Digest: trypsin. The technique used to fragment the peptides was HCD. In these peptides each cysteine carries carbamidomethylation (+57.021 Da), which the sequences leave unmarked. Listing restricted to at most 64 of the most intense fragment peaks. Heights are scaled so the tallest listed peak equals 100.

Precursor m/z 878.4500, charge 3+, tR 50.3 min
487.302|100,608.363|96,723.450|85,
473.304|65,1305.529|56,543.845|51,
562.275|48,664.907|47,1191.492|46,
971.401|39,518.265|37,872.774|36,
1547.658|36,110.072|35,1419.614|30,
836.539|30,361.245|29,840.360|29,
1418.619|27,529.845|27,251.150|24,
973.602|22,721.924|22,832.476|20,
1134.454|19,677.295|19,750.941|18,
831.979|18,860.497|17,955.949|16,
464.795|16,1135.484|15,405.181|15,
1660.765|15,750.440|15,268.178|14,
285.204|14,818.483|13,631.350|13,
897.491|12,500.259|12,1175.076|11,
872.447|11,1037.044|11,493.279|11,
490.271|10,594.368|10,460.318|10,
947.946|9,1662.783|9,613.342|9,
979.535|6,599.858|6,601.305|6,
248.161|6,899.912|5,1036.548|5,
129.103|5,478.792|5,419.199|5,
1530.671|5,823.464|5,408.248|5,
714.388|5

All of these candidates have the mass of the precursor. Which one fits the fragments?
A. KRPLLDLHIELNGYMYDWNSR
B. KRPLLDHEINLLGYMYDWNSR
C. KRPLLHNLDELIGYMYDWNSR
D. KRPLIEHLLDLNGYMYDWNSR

A fits best.

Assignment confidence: near certain
Marked peaks: 110.072: H immonium | 251.150: internal LH | 268.178: b2-NH3 | 285.204: b2 | 478.792: b8-NH3^2+ | 487.302: b8^2+ | 493.279: internal LHIE | 543.845: b9^2+ | 562.275: y4 | 599.858: b10-NH3^2+ | 608.363: b10^2+ | 664.907: b11^2+ | 677.295: y5 | 721.924: b12^2+ | 723.450: b6 | 750.440: b13^2+ | 750.941: b13^2+ M+1 | 823.464: b14-NH3^2+ | 831.979: b14^2+ | 832.476: b14^2+ M+1 | 836.539: b7 | 840.360: y6 | 872.447: prec-H2O^3+ | 872.774: prec-NH3^3+ | 897.491: b15^2+ | 955.949: y15^2+ | 971.401: y7 | 973.602: b8 | 1036.548: b17^2+ | 1037.044: b17^2+ M+1 | 1134.454: y8 | 1175.076: y19^2+ | 1191.492: y9 | 1305.529: y10 | 1418.619: y11 | 1419.614: y11 M+1 | 1547.658: y12 | 1660.765: y13